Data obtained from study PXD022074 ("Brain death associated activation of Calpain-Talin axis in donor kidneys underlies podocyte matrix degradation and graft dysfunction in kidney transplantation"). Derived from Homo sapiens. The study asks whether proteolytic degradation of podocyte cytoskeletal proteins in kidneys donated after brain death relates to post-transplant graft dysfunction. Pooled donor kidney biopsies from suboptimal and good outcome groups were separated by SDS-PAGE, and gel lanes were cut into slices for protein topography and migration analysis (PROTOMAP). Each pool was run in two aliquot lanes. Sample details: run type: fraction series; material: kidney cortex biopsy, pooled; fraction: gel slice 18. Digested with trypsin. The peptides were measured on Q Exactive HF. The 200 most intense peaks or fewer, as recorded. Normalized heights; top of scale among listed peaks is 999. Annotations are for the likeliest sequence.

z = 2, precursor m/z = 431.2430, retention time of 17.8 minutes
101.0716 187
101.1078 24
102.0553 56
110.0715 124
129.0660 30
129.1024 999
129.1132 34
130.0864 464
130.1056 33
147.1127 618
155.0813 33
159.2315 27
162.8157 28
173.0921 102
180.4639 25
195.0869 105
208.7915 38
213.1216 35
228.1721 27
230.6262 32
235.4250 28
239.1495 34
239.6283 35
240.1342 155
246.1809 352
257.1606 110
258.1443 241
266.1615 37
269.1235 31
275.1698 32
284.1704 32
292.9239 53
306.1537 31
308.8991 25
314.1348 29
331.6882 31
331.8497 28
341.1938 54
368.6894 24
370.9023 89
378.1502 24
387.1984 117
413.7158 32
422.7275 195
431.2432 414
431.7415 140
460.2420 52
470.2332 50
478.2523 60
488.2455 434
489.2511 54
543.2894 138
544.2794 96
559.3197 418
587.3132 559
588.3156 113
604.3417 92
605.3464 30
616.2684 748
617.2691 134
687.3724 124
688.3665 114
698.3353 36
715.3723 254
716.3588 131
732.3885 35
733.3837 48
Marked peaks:
mz,ion
147.1127,y1 +K
275.1698,y2 +Q
387.1984,b3 +RTE
488.2455,b4 +T
587.3132,b5 +V
715.3723,b6 +Q
129.1024,y1-18
130.0864,y1-17
257.1606,y2-18
258.1443,y2-17
687.3724,y6-18
470.2332,b4-18
129.1132,a1
559.3197,a5
422.7275,p-17(2+)
431.2432,p(2+)
101.0716,immonium Q
101.1078,immonium K
102.0553,immonium E
130.1056,y1-18 isotope
431.7415,p(2+) isotope
489.2511,b4 isotope
588.3156,b5 isotope
Assignment: RTETVQK
Match confidence: more likely than not